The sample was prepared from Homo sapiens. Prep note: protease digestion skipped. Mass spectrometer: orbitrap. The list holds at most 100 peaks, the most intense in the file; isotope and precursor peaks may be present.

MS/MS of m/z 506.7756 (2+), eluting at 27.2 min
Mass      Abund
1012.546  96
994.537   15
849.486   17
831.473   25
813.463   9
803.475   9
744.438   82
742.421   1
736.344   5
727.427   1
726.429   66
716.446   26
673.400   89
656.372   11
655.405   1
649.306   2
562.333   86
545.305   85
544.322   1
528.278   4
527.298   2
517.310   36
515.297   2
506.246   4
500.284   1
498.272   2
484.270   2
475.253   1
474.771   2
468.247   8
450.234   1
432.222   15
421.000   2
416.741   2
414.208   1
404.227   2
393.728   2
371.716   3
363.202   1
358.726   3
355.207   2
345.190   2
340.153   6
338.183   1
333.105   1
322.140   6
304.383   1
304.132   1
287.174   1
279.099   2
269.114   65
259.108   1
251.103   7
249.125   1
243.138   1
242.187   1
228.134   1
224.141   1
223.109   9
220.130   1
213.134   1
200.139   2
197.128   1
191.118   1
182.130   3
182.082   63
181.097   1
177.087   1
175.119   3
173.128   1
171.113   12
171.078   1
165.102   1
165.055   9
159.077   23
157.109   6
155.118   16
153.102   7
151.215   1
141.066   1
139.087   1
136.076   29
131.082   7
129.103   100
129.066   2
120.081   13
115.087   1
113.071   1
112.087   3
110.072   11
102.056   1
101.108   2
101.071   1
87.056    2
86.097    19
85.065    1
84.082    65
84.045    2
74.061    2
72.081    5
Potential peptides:
1. RTSSLKASY | 99%
Formula: C43H73N13O15
Theoretical neutral mass: 1011.5349 Da
Mass error: +1.7 ppm
Cleavages seen: 6 of 8
Taxon: Homo sapiens
Neutral mass: 1011.537 Da
Residues the ladder does not order: R1-S3
What each peak is: 74.061 is T immonium | 84.082 is K-NH3 immonium | 86.097 is L/I immonium | 101.108 is K immonium | 112.087 is R-NH3 immonium | 131.082 is int(AS-CO) | 136.076 is Y immonium | 141.066 is int(AS-H2O) | 159.077 is int(AS) | 182.082 is y1 | 200.139 is int(KA) | 242.187 is int(LK) | 251.103 is y2-H2O | 269.114 is y2 | 287.174 is int(KAS) | 322.140 is y3-H2O | 340.153 is y3 | 345.190 is b3 | 404.227 is a4 | 414.208 is b4-H2O | 432.222 is b4 | 450.234 is y4-H2O | 468.247 is y4 | 517.310 is a5 | 527.298 is b5-H2O | 528.278 is b5-NH3 | 545.305 is b5 | 656.372 is b6-NH3 | 673.400 is b6 | 716.446 is a7 | 726.429 is b7-H2O | 727.427 is b7-H2O+i | 744.438 is b7 | 803.475 is a8 | 813.463 is b8-H2O | 831.473 is b8 | 1012.546 is precursor